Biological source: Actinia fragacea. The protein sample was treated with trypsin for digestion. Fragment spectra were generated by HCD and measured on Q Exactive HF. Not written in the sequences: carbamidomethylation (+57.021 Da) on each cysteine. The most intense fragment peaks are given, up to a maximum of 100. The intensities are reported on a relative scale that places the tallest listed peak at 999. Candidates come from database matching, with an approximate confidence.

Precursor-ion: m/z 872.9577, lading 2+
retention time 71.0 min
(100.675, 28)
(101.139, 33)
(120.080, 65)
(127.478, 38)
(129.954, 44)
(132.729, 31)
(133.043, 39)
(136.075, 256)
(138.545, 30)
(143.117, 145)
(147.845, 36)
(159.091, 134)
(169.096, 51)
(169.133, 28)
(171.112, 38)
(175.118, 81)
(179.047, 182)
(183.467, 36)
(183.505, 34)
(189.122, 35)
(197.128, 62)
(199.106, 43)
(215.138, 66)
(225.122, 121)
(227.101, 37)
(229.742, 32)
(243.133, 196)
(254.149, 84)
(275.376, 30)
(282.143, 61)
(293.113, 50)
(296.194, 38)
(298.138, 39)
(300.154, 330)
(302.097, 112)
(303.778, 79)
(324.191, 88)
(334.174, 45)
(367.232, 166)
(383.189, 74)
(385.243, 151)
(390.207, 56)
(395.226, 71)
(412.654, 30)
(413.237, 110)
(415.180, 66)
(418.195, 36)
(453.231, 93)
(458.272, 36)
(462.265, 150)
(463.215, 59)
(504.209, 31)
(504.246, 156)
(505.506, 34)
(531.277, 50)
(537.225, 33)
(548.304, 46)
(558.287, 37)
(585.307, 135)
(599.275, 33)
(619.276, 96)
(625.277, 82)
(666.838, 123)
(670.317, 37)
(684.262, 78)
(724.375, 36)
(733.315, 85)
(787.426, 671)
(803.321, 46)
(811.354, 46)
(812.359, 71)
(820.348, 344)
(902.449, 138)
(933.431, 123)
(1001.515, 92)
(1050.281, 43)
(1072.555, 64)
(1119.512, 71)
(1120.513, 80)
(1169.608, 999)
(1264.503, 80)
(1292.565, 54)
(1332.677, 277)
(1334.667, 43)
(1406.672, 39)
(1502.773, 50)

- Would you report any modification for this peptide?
  Modifications to report: none.

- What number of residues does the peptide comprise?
  16 residues in total.

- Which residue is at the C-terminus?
  The residue is arginine (R).

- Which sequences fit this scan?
  ELGIYPAVDPLDSISR
ID confidence: very strong, 99%

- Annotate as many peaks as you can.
  imm. Y = 136.075 | internal LG-28 = 143.117 | internal PA = 169.096 | internal LG = 171.112 | y1 = 175.118 | a2 = 215.138 | b2-18 = 225.122 | b2 = 243.133 | b3-18 = 282.143 | b3 = 300.154 | internal GIY = 334.174 | internal PAVD = 383.189 | a4 = 385.243 | b4-18 = 395.226 | b4 = 413.237 | y4 = 462.265 | b5-18 = 558.287 | y11(2+) = 585.307 | y12(2+) = 666.838 | y7 = 787.426 | y8 = 902.449 | y9 = 1001.515 | y10 = 1072.555 | y11 = 1169.608 | y12 = 1332.677 | y14 = 1502.773

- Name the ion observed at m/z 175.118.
  m/z 175.118 is identified as y1, representing the last residue (R), charge 1+.

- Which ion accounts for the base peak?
  The peak at m/z 1169.608 belongs to y11, i.e. the last 11 residues (PAVDPLDSISR), charge 1+.

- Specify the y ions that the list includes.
  y1, y4, y7, y8, y9, y10, y11, y12 and y14.

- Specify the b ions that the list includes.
  b2, b3 and b4.